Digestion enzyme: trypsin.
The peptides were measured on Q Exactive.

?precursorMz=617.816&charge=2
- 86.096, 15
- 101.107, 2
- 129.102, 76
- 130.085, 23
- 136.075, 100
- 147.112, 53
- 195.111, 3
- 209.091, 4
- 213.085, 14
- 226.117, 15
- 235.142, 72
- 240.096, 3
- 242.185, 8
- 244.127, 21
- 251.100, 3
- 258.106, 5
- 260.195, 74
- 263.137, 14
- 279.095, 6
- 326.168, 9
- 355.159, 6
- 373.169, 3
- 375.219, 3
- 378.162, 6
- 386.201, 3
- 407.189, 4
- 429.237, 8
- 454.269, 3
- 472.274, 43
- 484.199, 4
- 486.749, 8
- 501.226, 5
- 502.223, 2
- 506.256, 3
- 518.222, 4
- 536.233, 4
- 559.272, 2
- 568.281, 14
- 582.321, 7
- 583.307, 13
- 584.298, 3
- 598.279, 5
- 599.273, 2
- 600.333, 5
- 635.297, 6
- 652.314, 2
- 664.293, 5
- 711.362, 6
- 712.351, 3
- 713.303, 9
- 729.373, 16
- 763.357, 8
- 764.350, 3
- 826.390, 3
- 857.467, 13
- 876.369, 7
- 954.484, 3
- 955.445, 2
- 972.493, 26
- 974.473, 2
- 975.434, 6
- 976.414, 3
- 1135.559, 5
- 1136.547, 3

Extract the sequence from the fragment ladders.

The precursor's neutral mass is 1233.617 Da, given m/z 617.816 and charge 2+.

y series, read from the C-terminus, starting from water plus a proton (19.018):
y1 147.112: +128.094 = K
y2 260.195: +113.083 = L/I
y3 375.219: +115.024 = D
y4 472.274: +97.055 = P
y5 600.333: +128.059 = Q
y6 729.373: +129.040 = E
y7 857.467: +128.094 = K
y8 972.493: +115.026 = D
y9 1135.559: +163.066 = Y
Last y -> MH+ (whole peptide): 99.07 = V

b ions: N-terminus first, starting mass one proton (1.007):
b2 263.137: +262.130 = maybe V + Y; order not shown
b3 378.162: +115.025 = D
b4 506.256: +128.094 = K
b5 635.297: +129.041 = E
b6 763.357: +128.060 = Q
b8 975.434: +212.077 = maybe D + P; order not shown
MH+ - H2O - last b ion: 241.18 = maybe K + L/I; order not shown

With a calculated mass of 1233.624 Da, VYDKEQPDLK is the matched peptide. The masses do not tell L from I, so that choice is not read from the ladders.

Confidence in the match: confident, 99%
Explained peaks: 86.096 = imm(L/I) | 101.107 = imm(K) | 129.102 = y1-H2O | 130.085 = y1-NH3 | 136.075 = imm(Y) | 147.112 = y1 | 213.085 = int. PD | 226.117 = int. QP | 235.142 = a2 | 240.096 = int. EQ-H2O | 242.185 = y2-H2O | 244.127 = int. DK | 251.100 = int. YD-CO | 258.106 = int. EQ | 260.195 = y2 | 263.137 = b2 | 279.095 = int. YD | 326.168 = int. PDL | 355.159 = int. EQP | 373.169 = int. DKE | 375.219 = y3 | 378.162 = b3 | 386.201 = int. KEQ | 407.189 = int. YDK | 429.237 = y7++ | 472.274 = y4 | 486.749 = y8++ | 501.226 = int. DKEQ | 506.256 = b4 | 536.233 = int. YDKE | 559.272 = y9-H2O++ | 568.281 = y9++ | 582.321 = y5-H2O | 583.307 = y5-NH3 | 600.333 = y5 | 635.297 = b5 | 711.362 = y6-H2O | 712.351 = y6-NH3 | 729.373 = y6 | 763.357 = b6 | 857.467 = y7 | 954.484 = y8-H2O | 972.493 = y8 | 975.434 = b8 | 1135.559 = y9